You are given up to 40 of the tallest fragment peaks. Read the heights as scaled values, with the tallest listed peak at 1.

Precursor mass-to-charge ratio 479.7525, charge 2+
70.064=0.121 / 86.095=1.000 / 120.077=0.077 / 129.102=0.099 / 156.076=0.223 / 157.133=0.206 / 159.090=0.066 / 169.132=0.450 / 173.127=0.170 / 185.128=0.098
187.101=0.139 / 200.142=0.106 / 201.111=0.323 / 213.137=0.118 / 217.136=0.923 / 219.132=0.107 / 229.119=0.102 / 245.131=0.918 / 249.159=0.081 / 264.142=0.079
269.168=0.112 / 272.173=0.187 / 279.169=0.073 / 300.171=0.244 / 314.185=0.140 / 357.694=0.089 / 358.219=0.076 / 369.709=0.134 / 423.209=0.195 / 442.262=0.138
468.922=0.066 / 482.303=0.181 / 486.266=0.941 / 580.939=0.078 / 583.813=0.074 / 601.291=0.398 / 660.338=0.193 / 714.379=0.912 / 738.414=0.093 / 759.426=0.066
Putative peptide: LMIDPVDR, probability 95%
Modifications: none | Mass error: -5.1 ppm | Share of listed intensity explained: 58% | Protein's organism: Methylotuvimicrobium alcaliphilum | Observed mass: 957.490 Da | Cleavage: one end was not made by the enzyme
Interpreted peaks: 486.266: y4 | 601.291: y5 | 714.379: y6 | 357.694: y6++ | 423.209: y7++ | 245.131: b2 | 358.219: b3 | 217.136: a2 | 229.119: internal-ID | 70.064: immonium P | 86.095: immonium L/I

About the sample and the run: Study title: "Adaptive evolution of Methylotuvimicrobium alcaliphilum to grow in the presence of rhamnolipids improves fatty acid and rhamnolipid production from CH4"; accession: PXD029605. The sample under study is from Methylotuvimicrobium alcaliphilum 20Z. Sample conditions: material: cells; medium: Pi medium with methane. Digestion of the proteins employed trypsin. MS instrument: 6550 iFunnel Q-TOF LC/MS.